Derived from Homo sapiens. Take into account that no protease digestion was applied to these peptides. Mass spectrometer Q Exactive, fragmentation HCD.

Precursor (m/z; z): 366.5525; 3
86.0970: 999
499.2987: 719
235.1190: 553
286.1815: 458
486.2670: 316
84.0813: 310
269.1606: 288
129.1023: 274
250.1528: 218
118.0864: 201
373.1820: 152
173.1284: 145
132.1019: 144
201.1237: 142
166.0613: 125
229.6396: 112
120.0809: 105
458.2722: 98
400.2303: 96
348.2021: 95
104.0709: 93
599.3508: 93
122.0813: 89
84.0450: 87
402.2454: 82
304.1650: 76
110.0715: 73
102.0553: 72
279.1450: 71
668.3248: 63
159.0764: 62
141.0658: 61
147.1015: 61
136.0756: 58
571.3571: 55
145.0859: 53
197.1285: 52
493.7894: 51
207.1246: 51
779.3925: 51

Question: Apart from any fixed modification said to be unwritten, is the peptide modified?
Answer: No.

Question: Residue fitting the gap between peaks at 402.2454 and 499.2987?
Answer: It works out to 97.0533, which fits proline (P) (residue mass 97.0528).

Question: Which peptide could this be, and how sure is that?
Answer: {"SERLIPQRV": "99%"}

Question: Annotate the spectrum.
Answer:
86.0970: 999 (imm L/I)
499.2987: 719 (y4)
235.1190: 553 (?)
286.1815: 458 (?)
486.2670: 316 (b4)
84.0813: 310 (?)
269.1606: 288 (?)
129.1023: 274 (?)
250.1528: 218 (y4++)
118.0864: 201 (y1)
373.1820: 152 (b3)
173.1284: 145 (?)
132.1019: 144 (?)
201.1237: 142 (?)
166.0613: 125 (?)
229.6396: 112 (?)
120.0809: 105 (?)
458.2722: 98 (a4)
400.2303: 96 (?)
348.2021: 95 (?)
104.0709: 93 (?)
599.3508: 93 (b5)
122.0813: 89 (?)
84.0450: 87 (imm E-H2O)
402.2454: 82 (y3)
304.1650: 76 (?)
110.0715: 73 (?)
102.0553: 72 (imm E)
279.1450: 71 (?)
668.3248: 63 (?)
159.0764: 62 (?)
141.0658: 61 (?)
147.1015: 61 (?)
136.0756: 58 (?)
571.3571: 55 (a5)
145.0859: 53 (?)
197.1285: 52 (?)
493.7894: 51 (?)
207.1246: 51 (?)
779.3925: 51 (?)

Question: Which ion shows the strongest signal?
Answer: The annotation at m/z 86.0970 is imm L/I, which stands for the immonium ion of leucine or isoleucine.

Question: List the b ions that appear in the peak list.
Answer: b3, b4 and b5.